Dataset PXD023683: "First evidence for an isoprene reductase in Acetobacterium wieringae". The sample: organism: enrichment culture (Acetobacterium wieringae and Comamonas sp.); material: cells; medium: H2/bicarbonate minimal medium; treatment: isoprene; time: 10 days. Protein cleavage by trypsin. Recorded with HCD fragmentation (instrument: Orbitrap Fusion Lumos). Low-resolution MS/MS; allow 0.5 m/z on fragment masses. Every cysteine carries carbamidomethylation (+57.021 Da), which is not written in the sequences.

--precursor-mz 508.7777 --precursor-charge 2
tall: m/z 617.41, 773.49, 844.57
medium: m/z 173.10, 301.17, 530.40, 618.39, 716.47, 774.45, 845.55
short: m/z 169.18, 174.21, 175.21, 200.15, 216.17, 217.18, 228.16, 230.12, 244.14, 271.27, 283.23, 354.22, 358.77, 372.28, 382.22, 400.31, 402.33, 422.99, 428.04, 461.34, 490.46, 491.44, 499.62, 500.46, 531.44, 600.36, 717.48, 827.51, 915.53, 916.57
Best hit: TAAGVSQNLR
Estimated confidence: almost certain, 99%
Calculated monoisotopic mass: 1015.5411 Da | Matched intensity: 91% | Measured neutral mass: 1015.541 Da | Residues the ladder does not order: N8-L9
Peak assignments:
173.10 b2
175.21 y1
216.17 a3
244.14 b3
271.27 y2-NH3
283.23 b4-H2O
301.17 b4
358.77 y6 2+
372.28 a5
382.22 b5-H2O
400.31 b5
402.33 y3
422.99 y8 2+
530.40 y4
531.44 y4 iso1
600.36 y5-NH3
617.41 y5
618.39 y5 iso1
716.47 y6
717.48 y6 iso1
773.49 y7
774.45 y7 iso1
827.51 y8-NH3
844.57 y8
845.55 y8 iso1
915.53 y9
916.57 y9 iso1